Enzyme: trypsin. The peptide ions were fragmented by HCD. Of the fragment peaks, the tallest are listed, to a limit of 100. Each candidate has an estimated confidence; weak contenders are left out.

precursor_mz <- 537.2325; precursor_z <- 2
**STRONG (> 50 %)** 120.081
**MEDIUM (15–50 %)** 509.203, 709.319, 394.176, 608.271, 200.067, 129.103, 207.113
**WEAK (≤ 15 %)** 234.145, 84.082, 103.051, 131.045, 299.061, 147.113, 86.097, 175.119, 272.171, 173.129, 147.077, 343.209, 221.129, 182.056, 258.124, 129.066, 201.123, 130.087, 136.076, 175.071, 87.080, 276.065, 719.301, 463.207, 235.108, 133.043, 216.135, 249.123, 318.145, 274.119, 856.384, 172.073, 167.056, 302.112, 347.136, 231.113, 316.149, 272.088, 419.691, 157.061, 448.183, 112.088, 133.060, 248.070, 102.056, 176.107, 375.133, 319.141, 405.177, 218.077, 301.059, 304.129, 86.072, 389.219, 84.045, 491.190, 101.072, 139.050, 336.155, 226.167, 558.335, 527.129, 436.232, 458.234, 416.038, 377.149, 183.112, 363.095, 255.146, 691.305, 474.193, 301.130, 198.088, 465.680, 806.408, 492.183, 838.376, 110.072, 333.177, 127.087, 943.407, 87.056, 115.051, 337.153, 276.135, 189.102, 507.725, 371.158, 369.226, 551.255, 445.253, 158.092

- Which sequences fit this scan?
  {"[+43.0058]-SSFTVDC[+57.0215]SK": "99%"}

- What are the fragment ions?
  120.081 (imm. F) | 509.203 (y4) | 709.319 (y6) | 394.176 (y3) | 608.271 (y5) | 200.067 (b2-H2O) | 129.103 (y1-H2O) | 207.113 (int. SF-CO) | 234.145 (y2) | 84.082 (imm. K-NH3) | 103.051 (a1) | 131.045 (b1) | 147.113 (y1) | 173.129 (int. TV-CO) | 221.129 (int. FT-CO) | 201.123 (int. TV) | 130.087 (y1-NH3) | 276.065 (int. DC[+57.0215]) | 463.207 (y8-H2O++) | 235.108 (int. SF) | 133.043 (imm. C(cam)) | 216.135 (y2-H2O) | 249.123 (int. FT) | 318.145 (int. SFT-H2O) | 856.384 (y7) | 347.136 (b3-H2O) | 231.113 (int. FT-H2O) | 316.149 (int. TVD) | 419.691 (y7-H2O++) | 448.183 (b4-H2O) | 248.070 (int. C[+57.0215]S) | 375.133 (int. VDC[+57.0215]) | 218.077 (b2) | 491.190 (y4-H2O) | 336.155 (int. SFT) | 377.149 (y3-NH3) | 183.112 (int. TV-H2O) | 363.095 (int. DC[+57.0215]S) | 691.305 (y6-H2O) | 838.376 (y7-H2O) | 337.153 (a3)

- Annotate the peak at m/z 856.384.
  m/z 856.384 corresponds to y7, i.e. the last 7 residues (FTVDCSK), charge 1+.

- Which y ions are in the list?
  y1, y2, y3, y4, y5, y6 and y7.

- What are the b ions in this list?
  b1 and b2.

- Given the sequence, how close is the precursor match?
  Taking 537.2320 as the calculated m/z, the error equals +0.9 ppm.